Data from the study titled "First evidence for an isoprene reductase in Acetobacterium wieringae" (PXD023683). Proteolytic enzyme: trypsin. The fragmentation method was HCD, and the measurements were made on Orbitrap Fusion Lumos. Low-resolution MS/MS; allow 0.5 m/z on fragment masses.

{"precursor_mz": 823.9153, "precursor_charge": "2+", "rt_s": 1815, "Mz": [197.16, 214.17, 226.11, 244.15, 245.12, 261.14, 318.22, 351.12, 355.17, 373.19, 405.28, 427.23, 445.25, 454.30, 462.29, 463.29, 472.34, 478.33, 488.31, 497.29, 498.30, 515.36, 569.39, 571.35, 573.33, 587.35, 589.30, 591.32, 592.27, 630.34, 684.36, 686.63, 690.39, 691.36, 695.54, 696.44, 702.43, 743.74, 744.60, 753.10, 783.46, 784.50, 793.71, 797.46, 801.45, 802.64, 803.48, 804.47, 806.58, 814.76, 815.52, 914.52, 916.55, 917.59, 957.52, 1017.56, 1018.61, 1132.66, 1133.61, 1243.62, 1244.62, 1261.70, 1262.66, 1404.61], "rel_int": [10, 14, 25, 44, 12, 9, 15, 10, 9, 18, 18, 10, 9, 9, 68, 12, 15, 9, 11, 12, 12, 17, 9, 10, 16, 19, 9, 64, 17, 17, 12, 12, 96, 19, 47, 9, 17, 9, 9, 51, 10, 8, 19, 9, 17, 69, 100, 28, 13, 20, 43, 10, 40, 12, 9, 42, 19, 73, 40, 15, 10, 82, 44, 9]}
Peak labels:
ion	m/z
y2-17	244.15
y2	261.14
y3	318.22
y4	405.28
y5-17	445.25
y5	462.29
y5 M+1	463.29
b4-18	497.29
b4-17	498.30
b4	515.36
y6-18	573.33
y6	591.32
y6 M+1	592.27
b5	630.34
y7	690.39
y7 M+1	691.36
y13^2	695.54
y14^2	753.10
y8	803.48
y8 M+1	804.47
y9	916.55
y9 M+1	917.59
b8	957.52
y10	1017.56
y10 M+1	1018.61
y11	1132.66
y11 M+1	1133.61
y12	1261.70
y12 M+1	1262.66
Peptide: [Carbamyl]-VDKEDTIIVEGSGNK (0.85)
Modifications: carbamylation on the N-terminus
Chemical formula: C68H115N19O28
Monoisotopic mass: 1645.8159 Da
Matched intensity: 67%
Backbone bonds with an ion: 13 of 14
Observed mass: 1645.816 Da
Order taken from the database: N14-K15